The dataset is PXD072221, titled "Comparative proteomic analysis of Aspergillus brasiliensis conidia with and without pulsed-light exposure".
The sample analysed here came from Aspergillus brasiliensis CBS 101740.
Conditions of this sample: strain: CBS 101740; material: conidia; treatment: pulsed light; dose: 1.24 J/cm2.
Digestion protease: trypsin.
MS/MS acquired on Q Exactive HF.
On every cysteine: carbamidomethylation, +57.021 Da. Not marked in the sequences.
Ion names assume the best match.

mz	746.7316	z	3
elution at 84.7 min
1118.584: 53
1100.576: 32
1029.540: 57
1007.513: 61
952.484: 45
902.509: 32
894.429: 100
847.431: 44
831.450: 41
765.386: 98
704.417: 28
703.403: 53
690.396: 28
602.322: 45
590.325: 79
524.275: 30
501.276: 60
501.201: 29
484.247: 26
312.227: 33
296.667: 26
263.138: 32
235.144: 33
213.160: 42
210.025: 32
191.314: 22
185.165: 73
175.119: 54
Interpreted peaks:
ion	m/z
y1	175.119
y4	501.276
y5	602.322
y6	765.386
y7	894.429
y8	1007.513
b8	847.431
b10^2+	524.275
b11	1118.584
y4-NH3	484.247
b10-H2O	1029.540
b11-H2O	1100.576
Best match: APHEAIDLISALLEYTPTQR
Probability: 0.99
Mods: none
Precursor mass error: +1.7 ppm
Intensity explained: 51%
Bond coverage: 9 of 19
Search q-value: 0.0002
Taxon: Aspergillus brasiliensis
Precursor neutral mass: 2237.173 Da
Order not fixed by the main ion series: A1-L8, I9-S10, P17-Q19